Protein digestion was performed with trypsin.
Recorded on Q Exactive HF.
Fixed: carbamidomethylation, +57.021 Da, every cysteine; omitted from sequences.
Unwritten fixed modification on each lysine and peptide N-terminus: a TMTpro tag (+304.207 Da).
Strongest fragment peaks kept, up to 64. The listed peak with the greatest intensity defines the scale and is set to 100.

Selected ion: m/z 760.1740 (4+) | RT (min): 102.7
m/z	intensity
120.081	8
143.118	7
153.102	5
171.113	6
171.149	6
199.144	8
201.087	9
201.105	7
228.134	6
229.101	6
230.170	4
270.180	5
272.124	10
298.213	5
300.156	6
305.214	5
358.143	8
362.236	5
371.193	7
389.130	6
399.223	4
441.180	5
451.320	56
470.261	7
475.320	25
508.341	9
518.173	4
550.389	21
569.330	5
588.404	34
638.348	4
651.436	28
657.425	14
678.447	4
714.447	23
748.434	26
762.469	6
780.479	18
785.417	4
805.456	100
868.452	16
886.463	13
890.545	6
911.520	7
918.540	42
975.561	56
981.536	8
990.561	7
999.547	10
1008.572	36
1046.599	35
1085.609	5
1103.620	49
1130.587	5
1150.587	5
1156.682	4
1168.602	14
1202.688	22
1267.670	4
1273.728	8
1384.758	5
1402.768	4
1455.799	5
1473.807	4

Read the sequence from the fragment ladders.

The precursor sits at m/z 760.1740 with charge 4+, so the neutral mass is 3036.667 Da.

y series, read from the C-terminus, beginning at water plus a proton (19.018):
y1 451.320: +432.302 = K(+304.21)
y2 550.389: +99.069 = V
y3 651.436: +101.047 = T
y4 780.479: +129.043 = E
y5 911.520: +131.041 = M
y6 1008.572: +97.052 = P
y7 1168.602: +160.030 = C(+57.02)
y8 1267.670: +99.068 = V
MH+ - last y ion: 1770.00 = residues not identified by this step

b ladder from the N-terminus, baseline proton = 1.007:
b1 362.236: +361.229 = G with the terminal +304.21
b2 475.320: +113.084 = L/I
b3 588.404: +113.084 = L/I
b4 748.434: +160.030 = C(+57.02)
b5 805.456: +57.022 = G
b6 918.540: +113.084 = L/I
b7 975.561: +57.021 = G
b8 1046.599: +71.038 = A
b9 1103.620: +57.021 = G
b10 1202.688: +99.068 = V
b11 1273.728: +71.040 = A
b12 1402.768: +129.040 = E
b13 1473.807: +71.039 = A

The complement of y 1267.670 lies 297.20 from b 1473.807: residues not identified by this step

Putting the steps together: GLLCGLGAGVAEA{297.20}VCPMETVK. This is not a full sequence. L stands for leucine or isoleucine, which have the same mass.

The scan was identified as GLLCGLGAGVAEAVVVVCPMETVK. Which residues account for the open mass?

The gap of 297.20 is VVV, calculated 297.205.
Calculated mass 3036.667 Da; observed 3036.667 Da.

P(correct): 99%
Annotation: 143.118 int(GL-CO), 171.113 int(GL), 171.149 int(VV-CO), 199.144 int(VV), 201.087 int(AE), 201.105 int(PM-CO), 228.134 int(GLG), 229.101 int(PM), 270.180 int(AVV), 272.124 int(AEA), 298.213 int(VVV), 300.156 int(VAE), 305.214 cleaved tag, 358.143 int(PME), 362.236 b1, 371.193 int(VAEA), 389.130 int(CPM), 399.223 int(EAVV), 451.320 y1, 475.320 b2, 518.173 int(CPME), 550.389 y2, 588.404 b3, 651.436 y3, 748.434 b4, 762.469 y4-H2O, 780.479 y4, 805.456 b5, 890.545 a6, 911.520 y5, 918.540 b6, 975.561 b7, 990.561 y6-H2O, 1008.572 y6, 1046.599 b8, 1085.609 b9-H2O, 1103.620 b9, 1150.587 y7-H2O, 1168.602 y7, 1202.688 b10, 1267.670 y8, 1273.728 b11, 1384.758 b12-H2O, 1402.768 b12, 1455.799 b13-H2O, 1473.807 b13